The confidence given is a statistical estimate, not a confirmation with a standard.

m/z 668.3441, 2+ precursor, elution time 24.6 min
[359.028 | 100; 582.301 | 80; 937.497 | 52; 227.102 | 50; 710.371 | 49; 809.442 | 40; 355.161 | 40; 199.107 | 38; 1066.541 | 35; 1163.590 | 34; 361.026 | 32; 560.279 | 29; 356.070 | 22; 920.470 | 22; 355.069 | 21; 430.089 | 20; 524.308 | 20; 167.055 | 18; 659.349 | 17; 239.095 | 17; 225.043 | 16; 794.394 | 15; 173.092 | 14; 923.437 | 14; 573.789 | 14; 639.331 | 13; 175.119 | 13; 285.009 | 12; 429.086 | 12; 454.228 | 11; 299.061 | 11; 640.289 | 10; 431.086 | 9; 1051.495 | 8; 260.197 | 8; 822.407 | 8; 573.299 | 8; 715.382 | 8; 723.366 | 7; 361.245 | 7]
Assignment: ATPEQVADYTLK (99%)
PTMs: none
Calculated mass: 1334.6718 Da
Precursor mass error: +1.4 ppm
Intensity explained: 57%
Bonds covered: 9 of 11
Neutral mass: 1334.674 Da
Peak identities:
  260.197 y2+
  361.245 y3+
  524.308 y4+
  639.331 y5+
  710.371 y6+
  809.442 y7+
  937.497 y8+
  1066.541 y9+
  1163.590 y10+
  582.301 y10++
  173.092 b2+
  920.470 y8-NH3+
  573.299 y10-H2O++
  573.789 y10-NH3++
  199.107 int(TP)
  227.102 int(PE)
  355.161 int(PEQ)
  454.228 int(PEQV)
  640.289 int(PEQVAD)

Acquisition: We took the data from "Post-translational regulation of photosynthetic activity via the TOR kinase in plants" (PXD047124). The biological material was derived from Nicotiana benthamiana. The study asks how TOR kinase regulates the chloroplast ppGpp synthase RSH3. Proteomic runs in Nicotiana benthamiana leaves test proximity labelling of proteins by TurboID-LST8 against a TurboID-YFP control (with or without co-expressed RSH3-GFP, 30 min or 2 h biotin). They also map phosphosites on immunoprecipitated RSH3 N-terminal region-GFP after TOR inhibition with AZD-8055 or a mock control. Sample conditions: material: leaf; treatment: biotin labelling; time: 2 h; extract: streptavidin enrichment of biotinylated proteins. Digestion: trypsin. Fragmentation was carried out by HCD, with Q Exactive as the instrument.